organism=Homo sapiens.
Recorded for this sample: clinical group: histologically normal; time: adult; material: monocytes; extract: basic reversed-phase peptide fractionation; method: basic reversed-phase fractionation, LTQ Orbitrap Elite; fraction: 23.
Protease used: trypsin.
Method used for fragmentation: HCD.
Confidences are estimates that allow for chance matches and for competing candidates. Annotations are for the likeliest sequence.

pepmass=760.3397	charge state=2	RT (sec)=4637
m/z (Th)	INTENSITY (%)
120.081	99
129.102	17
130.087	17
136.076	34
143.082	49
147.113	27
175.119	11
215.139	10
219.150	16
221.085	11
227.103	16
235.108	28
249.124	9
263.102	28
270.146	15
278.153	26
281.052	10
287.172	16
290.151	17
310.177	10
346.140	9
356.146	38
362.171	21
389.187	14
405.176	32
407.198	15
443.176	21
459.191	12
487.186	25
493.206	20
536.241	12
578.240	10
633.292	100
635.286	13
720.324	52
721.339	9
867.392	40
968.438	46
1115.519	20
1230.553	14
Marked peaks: 147.113 = y1 +K, 278.153 = y2 +M, 407.198 = y3 +E, 536.241 = y4 +E, 633.292 = y5 +P, 720.324 = y6 +S, 867.392 = y7 +F, 968.438 = y8 +T, 1115.519 = y9 +F, 143.082 = b1 +[Carbamyl]-V, 290.151 = b2 +F, 405.176 = b3 +D, 129.102 = y1-H2O, 130.087 = y1-NH3, 389.187 = y3-H2O, 635.286 = b5-H2O, 227.103 = internal PE, 235.108 = internal FS, 249.124 = internal FT, 263.102 = internal FD, 356.146 = internal PEE, 443.176 = internal SPEE, 487.186 = internal PEEM, 120.081 = imm(F)
Shortlist:
1) [Carbamyl]-VFDFTFSPEEMK: 99%
PTMs: carbamylation on the N-terminus; Formula: C70H98N14O22S; Share of listed intensity explained: 77%; Taxon: Homo sapiens; Stretches of unproven order: none